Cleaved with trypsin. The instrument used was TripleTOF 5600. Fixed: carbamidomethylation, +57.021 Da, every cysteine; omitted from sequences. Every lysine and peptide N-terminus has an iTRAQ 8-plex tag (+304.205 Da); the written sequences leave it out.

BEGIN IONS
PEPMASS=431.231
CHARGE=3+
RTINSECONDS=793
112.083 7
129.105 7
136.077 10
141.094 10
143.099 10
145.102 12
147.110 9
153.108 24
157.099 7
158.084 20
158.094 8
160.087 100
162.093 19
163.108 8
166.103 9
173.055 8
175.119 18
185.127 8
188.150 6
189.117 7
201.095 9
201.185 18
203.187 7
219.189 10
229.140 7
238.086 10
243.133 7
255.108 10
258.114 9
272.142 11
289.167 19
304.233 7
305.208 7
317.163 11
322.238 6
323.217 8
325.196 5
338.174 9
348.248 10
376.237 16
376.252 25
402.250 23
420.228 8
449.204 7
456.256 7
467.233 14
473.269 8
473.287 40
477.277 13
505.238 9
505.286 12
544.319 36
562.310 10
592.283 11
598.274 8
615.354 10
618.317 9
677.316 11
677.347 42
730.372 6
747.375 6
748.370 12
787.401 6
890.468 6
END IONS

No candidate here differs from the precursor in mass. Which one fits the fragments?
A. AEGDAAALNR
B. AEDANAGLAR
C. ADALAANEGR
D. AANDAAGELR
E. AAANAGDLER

AEGDAAALNR, candidate A. b and y ions matched in the spectrum: 14 for A, 4 for B, 4 for C, 2 for D and 2 for E.

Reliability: 99%
Ions assigned:
y1-NH3: 158.094
y1: 175.119
y2: 289.167
a1: 348.248
b1: 376.252
y3: 402.250
y4-NH3: 456.256
y4: 473.287
b2: 505.286
y5: 544.319
b3: 562.310
y6: 615.354
b4: 677.347
y7: 730.372
b5: 748.370
y8: 787.401
b7: 890.468